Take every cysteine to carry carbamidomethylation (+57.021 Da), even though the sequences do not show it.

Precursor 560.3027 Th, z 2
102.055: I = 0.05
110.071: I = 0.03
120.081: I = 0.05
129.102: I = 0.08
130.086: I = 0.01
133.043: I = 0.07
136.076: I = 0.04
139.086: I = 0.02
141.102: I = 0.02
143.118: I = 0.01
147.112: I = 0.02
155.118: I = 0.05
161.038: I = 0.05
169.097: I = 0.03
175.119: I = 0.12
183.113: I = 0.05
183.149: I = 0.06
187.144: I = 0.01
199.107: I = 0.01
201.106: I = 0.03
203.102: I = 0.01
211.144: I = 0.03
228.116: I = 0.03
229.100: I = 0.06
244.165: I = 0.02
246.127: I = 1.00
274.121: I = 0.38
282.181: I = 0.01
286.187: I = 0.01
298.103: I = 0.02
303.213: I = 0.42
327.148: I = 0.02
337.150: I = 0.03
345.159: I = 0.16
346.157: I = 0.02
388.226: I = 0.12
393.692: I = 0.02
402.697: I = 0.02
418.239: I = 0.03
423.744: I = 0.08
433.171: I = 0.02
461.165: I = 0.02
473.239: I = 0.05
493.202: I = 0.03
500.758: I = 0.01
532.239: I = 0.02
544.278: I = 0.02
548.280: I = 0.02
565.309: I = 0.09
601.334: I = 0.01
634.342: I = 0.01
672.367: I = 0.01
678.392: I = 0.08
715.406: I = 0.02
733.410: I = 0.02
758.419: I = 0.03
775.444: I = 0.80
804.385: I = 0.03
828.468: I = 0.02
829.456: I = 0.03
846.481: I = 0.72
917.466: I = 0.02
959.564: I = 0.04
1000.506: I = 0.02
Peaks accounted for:
175.119 → y1
303.213 → y2
418.239 → y3
565.309 → y4
678.392 → y5
775.444 → y6
388.226 → y6²⁺
846.481 → y7
423.744 → y7²⁺
959.564 → y8
274.121 → b2
345.159 → b3
286.187 → y2-NH3
548.280 → y4-NH3
758.419 → y6-NH3
828.468 → y7-H2O
829.456 → y7-NH3
327.148 → b3-H2O
133.043 → a1
246.127 → a2
141.102 → int(AP-CO)
169.097 → int(AP)
183.149 → int(PI-CO)
211.144 → int(PI)
282.181 → int(IAP)
473.239 → int(PIFD)
601.334 → int(PIFDK)
120.081 → immonium F
Proposed sequence: CIAPIFDKR
P(correct): 0.99
Modified residues: only the fixed ones
Mass error: +0.2 ppm
Intensity explained: 83%
Source protein: Myopalladin (MYPN, Q86TC9)
Position in protein: 942-950
Measured neutral mass: 1118.591 Da

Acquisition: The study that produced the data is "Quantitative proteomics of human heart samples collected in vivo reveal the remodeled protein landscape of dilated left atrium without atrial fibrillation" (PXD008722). Taxon: Homo sapiens. Sample details: material: right atrium biopsy; clinical group: mitral valve regurgitation; fraction: 1. For digestion, trypsin was used. Instrument used: Q Exactive. Fragmentation used: HCD.